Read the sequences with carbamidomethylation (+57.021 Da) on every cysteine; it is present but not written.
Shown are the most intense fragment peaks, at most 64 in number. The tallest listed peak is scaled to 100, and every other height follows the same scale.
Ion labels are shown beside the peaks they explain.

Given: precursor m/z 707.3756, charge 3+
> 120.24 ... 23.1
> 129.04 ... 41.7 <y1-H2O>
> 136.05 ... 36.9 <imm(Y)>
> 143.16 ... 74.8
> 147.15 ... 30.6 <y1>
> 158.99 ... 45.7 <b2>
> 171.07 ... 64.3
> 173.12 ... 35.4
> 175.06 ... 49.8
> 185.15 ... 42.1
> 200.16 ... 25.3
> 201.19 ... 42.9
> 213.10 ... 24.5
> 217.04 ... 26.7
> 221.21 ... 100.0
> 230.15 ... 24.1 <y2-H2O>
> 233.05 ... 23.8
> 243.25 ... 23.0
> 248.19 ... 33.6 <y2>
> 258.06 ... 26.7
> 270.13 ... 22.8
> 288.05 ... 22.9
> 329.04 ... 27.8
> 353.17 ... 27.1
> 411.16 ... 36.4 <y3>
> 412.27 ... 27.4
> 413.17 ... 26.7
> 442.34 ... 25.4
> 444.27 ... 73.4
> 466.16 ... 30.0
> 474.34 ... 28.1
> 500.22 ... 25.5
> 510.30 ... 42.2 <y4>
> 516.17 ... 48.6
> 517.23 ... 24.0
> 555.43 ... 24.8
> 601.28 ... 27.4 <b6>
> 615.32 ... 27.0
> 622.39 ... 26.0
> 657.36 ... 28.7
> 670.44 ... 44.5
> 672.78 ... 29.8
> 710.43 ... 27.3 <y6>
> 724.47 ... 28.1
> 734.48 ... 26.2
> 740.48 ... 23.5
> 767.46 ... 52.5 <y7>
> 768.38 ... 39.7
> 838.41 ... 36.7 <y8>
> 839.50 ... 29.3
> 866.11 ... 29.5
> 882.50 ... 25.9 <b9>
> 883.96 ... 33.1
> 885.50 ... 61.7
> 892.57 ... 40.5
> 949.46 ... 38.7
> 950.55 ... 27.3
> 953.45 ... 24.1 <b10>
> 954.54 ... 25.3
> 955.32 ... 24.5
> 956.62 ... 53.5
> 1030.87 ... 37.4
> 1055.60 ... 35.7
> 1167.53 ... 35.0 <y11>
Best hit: TGSLELPLAALSEAGAEVYTK, probability 99%
Formula: C94H154N22O33; Monoisotopic mass: 2119.1049 Da; Explained intensity: 23%; Cleavages seen: 11 of 20; Protein: Conserved hypothetical alanine and leucine rich protein (MSMEI_2678, I7G7B0); Taxon: Mycolicibacterium smegmatis; Neutral mass: 2119.105 Da; Order not shown by the fragments: T1-G2, S3-L6, P7-A9, L11-E13, A16-E17

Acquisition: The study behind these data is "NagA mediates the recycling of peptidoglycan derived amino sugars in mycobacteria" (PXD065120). Organism of origin: Mycolicibacterium smegmatis. The proteins had been digested by trypsin. Spectra from Orbitrap Fusion. Low-resolution MS/MS; allow 0.5 m/z on fragment masses.